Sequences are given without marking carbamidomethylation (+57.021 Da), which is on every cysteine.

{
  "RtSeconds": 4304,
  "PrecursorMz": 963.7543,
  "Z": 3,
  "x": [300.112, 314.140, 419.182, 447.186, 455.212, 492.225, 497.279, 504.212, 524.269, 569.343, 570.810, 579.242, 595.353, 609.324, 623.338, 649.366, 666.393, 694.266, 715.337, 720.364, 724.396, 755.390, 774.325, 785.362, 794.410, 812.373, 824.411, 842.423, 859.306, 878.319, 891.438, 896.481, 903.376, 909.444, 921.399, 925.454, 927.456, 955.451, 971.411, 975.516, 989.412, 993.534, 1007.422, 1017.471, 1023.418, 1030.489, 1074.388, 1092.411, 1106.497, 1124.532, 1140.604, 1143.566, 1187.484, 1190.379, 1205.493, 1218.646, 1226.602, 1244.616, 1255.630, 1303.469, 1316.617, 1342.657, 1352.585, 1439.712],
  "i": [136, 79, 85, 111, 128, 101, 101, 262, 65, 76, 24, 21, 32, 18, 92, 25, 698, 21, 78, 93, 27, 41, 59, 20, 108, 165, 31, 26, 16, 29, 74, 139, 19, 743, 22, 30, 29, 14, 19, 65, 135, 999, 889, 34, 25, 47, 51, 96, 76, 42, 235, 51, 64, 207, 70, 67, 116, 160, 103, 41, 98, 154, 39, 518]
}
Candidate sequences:
* TSFDQDS(+79.97)DVDIFPSDFPTEPPSLPR (98%)
Elemental formula: C125H182N29O48P; Mass error: -0.7 ppm; Intensity explained: 45%; Backbone bonds with an ion: 12 of 24; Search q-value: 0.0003; Protein: DNA topoisomerase 2-beta (TOP2B, Q02880); Residues: 1575-1599; Neutral mass: 2888.241 Da
Ion assignments:
mz,ion
993.534,y9
666.393,y6
1439.712,y13
1140.604,y10
1190.379,b10
1342.657,y12
896.481,y8
447.186,FPSD internal
1255.630,y11
1092.411,b10-H3PO4
720.364,y13^2
569.343,y5
1205.493,b11-H3PO4
975.516,y9-H2O
1303.469,b11
878.319,b8-H3PO4
649.366,y6-NH3
570.810,y10^2
579.242,b5
694.266,b6

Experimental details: The sample was taken from Homo sapiens. Recorded for this sample: strain: P31/FUJ; material: acute myeloid leukaemia cell line cells; health: acute myeloid leukaemia; treatment: cytarabine; dose: 2 µM; time: 6 h; extract: phosphopeptide enrichment (TiO2). Enzyme used for proteolysis: trypsin. The instrument used was Q Exactive.